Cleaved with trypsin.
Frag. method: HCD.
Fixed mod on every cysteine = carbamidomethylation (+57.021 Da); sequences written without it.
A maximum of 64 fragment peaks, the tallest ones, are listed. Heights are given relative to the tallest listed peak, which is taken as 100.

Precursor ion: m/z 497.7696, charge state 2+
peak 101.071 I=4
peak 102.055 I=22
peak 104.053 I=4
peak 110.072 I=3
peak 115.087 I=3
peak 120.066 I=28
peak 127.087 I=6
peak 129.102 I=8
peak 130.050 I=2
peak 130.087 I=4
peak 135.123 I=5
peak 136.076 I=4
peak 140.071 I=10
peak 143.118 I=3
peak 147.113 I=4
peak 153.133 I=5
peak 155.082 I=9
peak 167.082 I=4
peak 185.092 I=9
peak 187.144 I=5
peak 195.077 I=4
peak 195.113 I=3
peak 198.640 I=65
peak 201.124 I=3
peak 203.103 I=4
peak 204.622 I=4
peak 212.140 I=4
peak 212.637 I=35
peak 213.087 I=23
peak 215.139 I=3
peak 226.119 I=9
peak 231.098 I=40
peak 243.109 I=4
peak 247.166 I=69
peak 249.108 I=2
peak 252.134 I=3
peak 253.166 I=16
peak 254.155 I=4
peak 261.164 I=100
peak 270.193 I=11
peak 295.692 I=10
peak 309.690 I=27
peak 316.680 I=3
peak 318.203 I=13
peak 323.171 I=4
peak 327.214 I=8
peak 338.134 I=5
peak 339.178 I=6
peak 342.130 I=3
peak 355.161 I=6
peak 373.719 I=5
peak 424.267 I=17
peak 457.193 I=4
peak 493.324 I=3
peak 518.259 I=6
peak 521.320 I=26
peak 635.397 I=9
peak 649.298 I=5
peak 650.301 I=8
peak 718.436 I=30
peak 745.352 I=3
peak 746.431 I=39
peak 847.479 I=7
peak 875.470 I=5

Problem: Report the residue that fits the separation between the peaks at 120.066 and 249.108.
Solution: Spacing 129.042 -> glutamate (E), residue mass 129.043.

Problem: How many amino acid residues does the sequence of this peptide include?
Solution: The peptide has 9 residues.

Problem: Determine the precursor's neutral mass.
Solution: Mass (neutral) 993.525 Da, computed as (m/z − 1.00728) × 2.

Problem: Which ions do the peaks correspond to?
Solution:
mz,ion
120.066,y1 +T
249.108,y2 +E
270.193,b2 +LR
327.214,b3 +G
424.267,b4 +P
212.637,b4 2+
521.320,b5 +P
261.164,b5 2+
309.690,b6 2+ +P
746.431,b7 +Q
373.719,b7 2+
875.470,b8 +E
102.055,y1-H2O
231.098,y2-H2O
457.193,y4-NH3
253.166,b2-NH3
493.324,a5
718.436,a7
847.479,a8
127.087,internal GP-CO
155.082,internal GP
195.113,internal PP
226.119,internal PQ
252.134,internal GPP
323.171,internal PPQ
355.161,internal PQE
101.071,Q immonium

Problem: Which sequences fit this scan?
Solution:
1. LRGPPPQET (prob. 99%)

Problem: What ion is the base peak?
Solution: Peak at m/z 261.164, assigned b5 2+: the first 5 residues (LRGPP), charge 2+.